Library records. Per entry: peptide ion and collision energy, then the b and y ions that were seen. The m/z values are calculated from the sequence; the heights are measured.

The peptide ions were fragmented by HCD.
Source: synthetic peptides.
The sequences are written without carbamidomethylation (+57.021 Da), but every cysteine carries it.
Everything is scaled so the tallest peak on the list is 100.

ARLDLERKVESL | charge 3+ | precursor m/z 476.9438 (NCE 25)
> (132.102 17) = y1
> (219.134 29) = y2
> (228.146 2) = b2
> (366.224 9) = y6++
> (427.746 5) = b7++
> (430.745 3) = y7++
> (456.257 40) = b4
> (487.287 57) = y8++
> (491.793 8) = b8++
> (541.327 16) = b9++
> (544.801 3) = y9++
> (569.341 3) = b5
> (601.343 5) = y10++
> (605.849 100) = b10++
> (649.365 44) = b11++
> (698.383 6) = b6

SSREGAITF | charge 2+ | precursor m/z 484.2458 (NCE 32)
> (166.086 89) = y1
> (267.134 62) = y2
> (331.172 4) = b3
> (401.706 15) = b8++
> (460.215 2) = b4
> (517.237 3) = b5
> (588.274 80) = b6
> (701.358 100) = b7
> (802.405 40) = b8
> (880.452 3) = y8

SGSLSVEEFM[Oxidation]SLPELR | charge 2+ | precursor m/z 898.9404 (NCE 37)
> (145.061 14) = b2
> (175.119 29) = y1
> (232.093 38) = b3
> (288.203 57) = y2
> (345.177 6) = b4
> (417.246 3) = y3
> (432.209 6) = b5
> (504.763 1) = y8++
> (514.298 100) = y4
> (531.277 1) = b6
> (627.382 18) = y5
> (660.320 1) = b7
> (714.414 33) = y6
> (861.450 9) = y7
> (1008.518 13) = y8
> (1137.561 11) = y9
> (1266.604 19) = y10
> (1365.672 7) = y11
> (1452.704 6) = y12

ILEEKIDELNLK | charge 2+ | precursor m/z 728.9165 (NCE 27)
> (147.113 26) = y1
> (227.175 72) = b2
> (260.197 25) = y2
> (356.218 29) = b3
> (374.240 22) = y3
> (485.261 22) = b4
> (485.758 1) = b8++
> (486.790 11) = y8++
> (487.324 22) = y4
> (542.300 13) = b9++
> (551.311 23) = y9++
> (599.322 15) = b10++
> (613.356 16) = b5
> (615.832 79) = y10++
> (655.864 4) = b11++
> (672.374 100) = y11++
> (726.440 25) = b6
> (731.393 60) = y6
> (841.467 17) = b7
> (844.477 77) = y7
> (970.509 15) = b8
> (972.572 40) = y8
> (1083.593 17) = b9
> (1101.615 36) = y9
> (1197.636 17) = b10
> (1230.658 54) = y10
> (1310.720 8) = b11
> (1343.742 4) = y11

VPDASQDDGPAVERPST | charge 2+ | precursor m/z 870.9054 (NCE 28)
> (197.128 8) = b2
> (304.150 11) = y3
> (312.155 13) = b3
> (383.193 15) = b4
> (460.251 17) = y4
> (470.225 8) = b5
> (589.294 28) = y5
> (598.283 6) = b6
> (636.297 2) = y12++
> (688.362 13) = y6
> (713.310 11) = b7
> (719.334 7) = b14++
> (759.400 3) = y7
> (811.376 5) = b16++
> (821.371 100) = y16++
> (828.337 22) = b8
> (856.452 19) = y8
> (885.358 4) = b9
> (913.474 58) = y9
> (1028.501 27) = y10
> (1053.448 7) = b11
> (1143.528 33) = y11
> (1152.517 5) = b12
> (1271.586 17) = y12
> (1281.559 4) = b13
> (1358.618 26) = y13
> (1429.655 13) = y14
> (1437.661 2) = b14
> (1544.682 16) = y15
> (1641.735 3) = y16

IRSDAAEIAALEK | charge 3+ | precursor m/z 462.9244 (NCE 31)
> (147.113 11) = y1
> (230.642 1) = y4++
> (236.629 2) = b4++
> (266.160 3) = y5++
> (270.192 2) = b2
> (272.148 4) = b5++
> (276.155 21) = y2
> (307.666 4) = b6++
> (322.703 6) = y6++
> (372.188 5) = b7++
> (389.239 22) = y3
> (428.730 1) = b8++
> (460.277 42) = y4
> (464.248 1) = b9++
> (472.251 27) = b4
> (499.767 1) = b10++
> (531.314 91) = y5
> (543.289 66) = b5
> (614.326 64) = b6
> (644.398 41) = y6
> (743.368 100) = b7
> (773.440 15) = y7
> (844.477 1) = y8
> (856.452 6) = b8
> (927.489 1) = b9
> (998.527 1) = b10

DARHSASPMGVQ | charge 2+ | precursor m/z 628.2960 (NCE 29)
> (147.076 88) = y1
> (187.071 7) = b2
> (246.145 10) = y2
> (303.166 5) = y3
> (343.172 4) = b3
> (363.170 8) = b7++
> (411.696 6) = b8++
> (434.207 3) = y4
> (477.217 13) = b9++
> (480.231 3) = b4
> (505.727 100) = b10++
> (531.260 24) = y5
> (555.261 50) = b11++
> (567.263 3) = b5
> (618.292 7) = y6
> (638.300 11) = b6
> (725.333 33) = b7
> (953.426 18) = b9
> (1010.447 22) = b10
> (1069.521 2) = y10
> (1109.516 26) = b11

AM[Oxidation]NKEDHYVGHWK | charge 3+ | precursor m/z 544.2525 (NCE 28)
> (147.113 28) = y1
> (219.080 18) = b2
> (333.192 45) = y2
> (395.206 13) = y6++
> (421.677 62) = b7++
> (463.735 36) = y7++
> (470.251 9) = y3
> (503.208 34) = b8++
> (521.249 35) = y8++
> (527.273 40) = y4
> (552.743 12) = b9++
> (581.253 4) = b10++
> (585.770 12) = y9++
> (590.260 14) = b5
> (626.341 70) = y5
> (649.783 76) = b11++
> (705.287 21) = b6
> (706.839 100) = y11++
> (742.822 28) = b12++
> (780.357 10) = y12++
> (789.404 55) = y6
> (842.346 24) = b7